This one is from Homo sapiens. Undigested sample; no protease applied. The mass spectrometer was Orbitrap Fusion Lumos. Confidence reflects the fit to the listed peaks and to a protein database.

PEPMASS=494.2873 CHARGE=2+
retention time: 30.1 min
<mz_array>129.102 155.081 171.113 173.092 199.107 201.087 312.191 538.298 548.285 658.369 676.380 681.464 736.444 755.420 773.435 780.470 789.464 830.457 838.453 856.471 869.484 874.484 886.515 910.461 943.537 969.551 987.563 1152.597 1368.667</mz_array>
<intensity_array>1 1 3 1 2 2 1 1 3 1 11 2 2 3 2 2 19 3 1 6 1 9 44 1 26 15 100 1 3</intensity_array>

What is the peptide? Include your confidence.
TPLKREML (very high)

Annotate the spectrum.
987.563: precursor | 886.515: y7 | 789.464: y6 | 676.380: y5 | 856.471: b7 | 755.420: int. PLKREM | 548.285: y4 | 171.113: a2 | 199.107: b2 | 658.369: y5-H2O | 869.484: y7-NH3 | 312.191: b3 | 838.453: b7-H2O

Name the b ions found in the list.
b2, b3 and b7.